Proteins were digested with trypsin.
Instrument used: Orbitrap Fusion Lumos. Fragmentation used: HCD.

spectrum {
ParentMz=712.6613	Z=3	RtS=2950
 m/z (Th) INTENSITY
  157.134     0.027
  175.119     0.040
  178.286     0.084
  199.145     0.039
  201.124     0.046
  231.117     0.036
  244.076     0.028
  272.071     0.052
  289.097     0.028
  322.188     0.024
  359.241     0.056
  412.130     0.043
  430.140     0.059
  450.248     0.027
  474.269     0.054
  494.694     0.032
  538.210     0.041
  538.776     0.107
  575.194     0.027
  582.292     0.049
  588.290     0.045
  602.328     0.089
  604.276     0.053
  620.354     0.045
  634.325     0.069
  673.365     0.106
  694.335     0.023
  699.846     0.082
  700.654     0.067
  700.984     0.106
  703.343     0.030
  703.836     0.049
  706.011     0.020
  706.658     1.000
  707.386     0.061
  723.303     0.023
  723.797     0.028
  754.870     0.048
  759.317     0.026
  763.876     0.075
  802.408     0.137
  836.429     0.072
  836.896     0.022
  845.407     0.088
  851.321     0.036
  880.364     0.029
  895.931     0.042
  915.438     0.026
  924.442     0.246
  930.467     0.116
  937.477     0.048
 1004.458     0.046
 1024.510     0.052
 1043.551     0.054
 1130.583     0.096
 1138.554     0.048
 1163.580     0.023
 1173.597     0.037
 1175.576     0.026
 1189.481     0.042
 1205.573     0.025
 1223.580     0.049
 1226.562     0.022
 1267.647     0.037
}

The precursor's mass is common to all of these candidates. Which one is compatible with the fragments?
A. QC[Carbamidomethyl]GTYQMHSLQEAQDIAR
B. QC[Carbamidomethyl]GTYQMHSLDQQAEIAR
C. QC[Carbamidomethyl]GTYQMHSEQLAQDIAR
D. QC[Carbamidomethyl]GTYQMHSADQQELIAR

It is A, QC[Carbamidomethyl]GTYQMHSLQEAQDIAR. Count of matched b and y ions: 18 for A, 14 for B, 16 for C and 13 for D.

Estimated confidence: high, 99%
Ion assignments: 175.119: y(1) +R | 359.241: y(3) +IA | 474.269: y(4) +D | 602.328: y(5) +Q | 673.365: y(6) +A | 802.408: y(7) +E | 930.467: y(8) +Q | 1043.551: y(9) +L | 1130.583: y(10) +S | 1267.647: y(11) +H | 634.325: y(11)^2+ | 699.846: y(12)^2+ +M | 763.876: y(13)^2+ +Q | 845.407: y(14)^2+ +Y | 895.931: y(15)^2+ +T | 924.442: y(16)^2+ +G | 1004.458: y(17)^2+ +C[Carbamidomethyl] | 289.097: b(2) +QC[Carbamidomethyl] | 754.870: y(13)-H2O^2+ | 836.896: y(14)-NH3^2+ | 915.438: y(16)-H2O^2+ | 272.071: b(2)-NH3 | 430.140: b(4)-NH3 | 851.321: b(7)-H2O | 494.694: b(8)-H2O^2+ | 538.210: b(9)-H2O^2+ | 1189.481: b(10)-NH3 | 723.303: b(12)-H2O^2+ | 723.797: b(12)-NH3^2+ | 759.317: b(13)-NH3^2+ | 880.364: b(15)-H2O^2+ | 706.658: precursor-H2O^3+ | 201.124: internal SL